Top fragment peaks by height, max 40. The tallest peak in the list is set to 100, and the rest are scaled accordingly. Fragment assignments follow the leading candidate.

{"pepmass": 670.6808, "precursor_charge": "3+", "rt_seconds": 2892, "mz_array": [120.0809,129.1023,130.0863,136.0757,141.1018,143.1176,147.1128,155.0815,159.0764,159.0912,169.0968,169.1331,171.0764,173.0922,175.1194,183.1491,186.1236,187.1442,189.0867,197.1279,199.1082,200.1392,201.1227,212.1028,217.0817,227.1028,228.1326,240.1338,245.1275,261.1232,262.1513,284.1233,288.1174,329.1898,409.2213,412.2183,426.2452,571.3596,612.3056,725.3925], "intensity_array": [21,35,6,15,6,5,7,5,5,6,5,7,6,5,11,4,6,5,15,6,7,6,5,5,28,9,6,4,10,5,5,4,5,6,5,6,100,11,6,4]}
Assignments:
175.1194  y1 +R
329.1898  y3 +PG
426.2452  y4 +P
612.3056  y6 +AD
725.3925  y7 +L
217.0817  b2 +SE
288.1174  b3 +A
409.2213  y4-17
189.0867  a2
141.1018  int(AP-28)
155.0815  int(PG)
169.0968  int(AP)
186.1236  int(GK)
199.1082  int(PE-28)
200.1392  int(NL-28)
227.1028  int(PE)
228.1326  int(NL)
261.1232  int(PY)
284.1233  int(PEG)
412.2183  int(PEGK)
136.0757  imm Y
Possible identities: {"SEAPEGKPYVNLLADPPGR": 0.90}
Formula: C89H140N24O29; Bonds covered: 7 of 18; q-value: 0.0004; Neutral mass: 2009.021 Da; Order not fixed by the main ion series: S1-E2, P4-L12, A14-D15, P17-G18

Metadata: The sample: material: conidial surface peptides (trypsin shaving); medium: potato dextrose agar. enzyme=trypsin. The experiment used Q Exactive HF as its mass spectrometer.